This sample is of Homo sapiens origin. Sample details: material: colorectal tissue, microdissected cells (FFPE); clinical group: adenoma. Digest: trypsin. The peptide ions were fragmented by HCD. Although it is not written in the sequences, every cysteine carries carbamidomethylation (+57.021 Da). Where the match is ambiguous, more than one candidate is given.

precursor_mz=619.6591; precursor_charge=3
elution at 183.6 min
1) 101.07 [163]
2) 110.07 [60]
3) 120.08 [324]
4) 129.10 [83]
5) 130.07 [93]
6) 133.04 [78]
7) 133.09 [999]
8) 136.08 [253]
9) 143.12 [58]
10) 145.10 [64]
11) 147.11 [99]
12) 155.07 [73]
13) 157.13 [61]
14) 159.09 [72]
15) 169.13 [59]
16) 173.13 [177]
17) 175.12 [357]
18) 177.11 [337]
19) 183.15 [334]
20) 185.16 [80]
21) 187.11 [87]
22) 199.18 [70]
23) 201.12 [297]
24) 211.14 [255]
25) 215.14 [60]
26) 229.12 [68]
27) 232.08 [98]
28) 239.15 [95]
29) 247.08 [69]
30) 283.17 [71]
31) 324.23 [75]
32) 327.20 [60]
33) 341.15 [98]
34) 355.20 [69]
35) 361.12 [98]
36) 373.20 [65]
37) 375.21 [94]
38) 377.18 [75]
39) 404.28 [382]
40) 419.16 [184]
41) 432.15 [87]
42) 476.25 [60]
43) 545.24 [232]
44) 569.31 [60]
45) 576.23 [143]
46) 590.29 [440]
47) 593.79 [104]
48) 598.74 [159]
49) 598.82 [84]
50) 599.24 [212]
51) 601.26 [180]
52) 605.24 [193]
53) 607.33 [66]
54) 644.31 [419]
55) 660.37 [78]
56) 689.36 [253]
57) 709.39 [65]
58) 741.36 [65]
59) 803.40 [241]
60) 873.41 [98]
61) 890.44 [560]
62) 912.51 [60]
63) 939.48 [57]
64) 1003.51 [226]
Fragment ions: 175.12 is y1 | 377.18 is y3 | 476.25 is y4 | 590.29 is y5 | 689.36 is y6 | 803.40 is y7 | 890.44 is y8 | 1003.51 is y9 | 607.33 is y11²⁺ | 232.08 is b2 | 361.12 is b3 | 432.15 is b4 | 545.24 is b5 | 644.31 is b6 | 741.36 is b7 | 873.41 is y8-NH3 | 598.82 is y11-NH3²⁺ | 133.04 is a1 | 324.23 is internal-PLL
Sequence: CAEALVPLLSNVNVSDR
Probability correct: 99%
Not ruled out: nothing close
Mods: only the fixed ones | Molecular formula: C78H133N23O27S | Monoisotopic mass: 1855.9462 Da | Precursor error: +5.0 ppm | Measured neutral mass: 1855.955 Da